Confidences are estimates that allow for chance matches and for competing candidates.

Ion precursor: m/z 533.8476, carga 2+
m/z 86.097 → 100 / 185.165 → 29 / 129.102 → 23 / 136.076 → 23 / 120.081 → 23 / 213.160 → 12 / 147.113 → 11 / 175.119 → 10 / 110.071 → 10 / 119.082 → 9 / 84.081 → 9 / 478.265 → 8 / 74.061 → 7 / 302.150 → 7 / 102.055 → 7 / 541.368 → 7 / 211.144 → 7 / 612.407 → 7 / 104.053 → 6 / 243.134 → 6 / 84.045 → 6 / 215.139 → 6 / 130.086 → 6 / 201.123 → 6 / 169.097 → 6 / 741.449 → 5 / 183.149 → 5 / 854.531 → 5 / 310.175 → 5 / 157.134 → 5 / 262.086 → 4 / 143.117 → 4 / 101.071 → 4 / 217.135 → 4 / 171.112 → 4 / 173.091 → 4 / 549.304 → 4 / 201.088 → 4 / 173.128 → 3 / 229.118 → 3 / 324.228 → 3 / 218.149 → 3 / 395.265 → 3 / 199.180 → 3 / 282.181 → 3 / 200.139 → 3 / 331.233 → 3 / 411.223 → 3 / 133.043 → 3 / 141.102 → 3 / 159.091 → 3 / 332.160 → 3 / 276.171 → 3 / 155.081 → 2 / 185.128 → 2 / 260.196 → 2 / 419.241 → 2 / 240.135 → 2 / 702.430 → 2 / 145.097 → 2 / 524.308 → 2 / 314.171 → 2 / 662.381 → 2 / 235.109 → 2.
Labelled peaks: y1 +K at 147.113, y2 +A at 218.149, y3 +I at 331.233, y5 +PL at 541.368, y6 +A at 612.407, y7 +E at 741.449, y8 +I at 854.531, b2 +LV at 213.160, y1-18 at 129.102, y1-17 at 130.086, y2-18 at 200.139, y2-17 at 201.123, a2 at 185.165, internal-AP-28 at 141.102, internal-IA-28 at 157.134, internal-AP at 169.097, internal-EA-28 at 173.091, internal-PL-28 at 183.149, internal-IA at 185.128, internal-EA at 201.088, internal-PL at 211.144, internal-IE-28 at 215.139, internal-IE at 243.134, internal-APL at 282.181, internal-IEA at 314.171, internal-PLI at 324.228, internal-APLI at 395.265, internal-IEAP at 411.223, immonium E-18 at 84.045, immonium K-17 at 84.081, immonium L/I at 86.097, immonium E at 102.055
Leading candidate: LVIEAPLIAK
P(correct): 0.99
Other contenders: none found
Intensity explained: 64%; Bonds covered: 7 of 9; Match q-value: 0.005; Observed mass: 1065.681 Da; Order not fixed by the main ion series: L1-V2, P6-L7

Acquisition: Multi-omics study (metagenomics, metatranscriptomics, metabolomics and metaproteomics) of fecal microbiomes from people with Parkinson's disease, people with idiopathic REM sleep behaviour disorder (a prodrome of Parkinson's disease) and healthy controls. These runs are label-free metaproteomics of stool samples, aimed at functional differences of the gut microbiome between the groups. Experimental condition: organism: human gut metagenome; material: feces. Digested with trypsin. Instrument | Q Exactive HF.